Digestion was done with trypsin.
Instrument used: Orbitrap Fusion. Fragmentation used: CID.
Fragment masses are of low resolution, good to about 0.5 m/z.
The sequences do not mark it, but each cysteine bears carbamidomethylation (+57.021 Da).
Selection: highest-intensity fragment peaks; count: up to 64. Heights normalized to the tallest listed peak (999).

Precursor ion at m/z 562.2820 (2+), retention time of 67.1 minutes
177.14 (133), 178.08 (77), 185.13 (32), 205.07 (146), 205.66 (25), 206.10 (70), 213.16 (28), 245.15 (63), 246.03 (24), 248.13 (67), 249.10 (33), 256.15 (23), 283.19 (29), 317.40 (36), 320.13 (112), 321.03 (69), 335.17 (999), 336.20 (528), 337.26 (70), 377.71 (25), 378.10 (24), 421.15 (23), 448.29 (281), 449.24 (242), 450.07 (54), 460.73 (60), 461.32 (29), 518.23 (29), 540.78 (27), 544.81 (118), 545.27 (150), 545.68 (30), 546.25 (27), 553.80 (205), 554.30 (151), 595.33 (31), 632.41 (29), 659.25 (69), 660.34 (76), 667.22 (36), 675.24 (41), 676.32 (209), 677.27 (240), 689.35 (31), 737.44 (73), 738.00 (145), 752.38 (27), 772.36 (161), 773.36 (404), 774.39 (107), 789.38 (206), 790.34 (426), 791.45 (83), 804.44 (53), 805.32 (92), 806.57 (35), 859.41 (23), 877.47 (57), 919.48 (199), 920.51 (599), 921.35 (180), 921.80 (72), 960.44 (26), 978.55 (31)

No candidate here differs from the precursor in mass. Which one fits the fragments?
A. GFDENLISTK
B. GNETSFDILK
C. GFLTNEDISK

The answer is GFDENLISTK, option A. b and y ions matched in the spectrum: 12 for A, 0 for B and 4 for C.

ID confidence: confident
Ions assigned:
* 177.14 = a2
* 205.07 = b2
* 248.13 = y2
* 320.13 = b3
* 335.17 = y3
* 421.15 = a4
* 448.29 = y4
* 545.27 = b5-H2O
* 659.25 = b6-NH3
* 676.32 = b6
* 772.36 = b7-NH3
* 789.38 = b7
* 804.44 = y7
* 859.41 = b8-NH3
* 919.48 = y8
* 960.44 = b9-NH3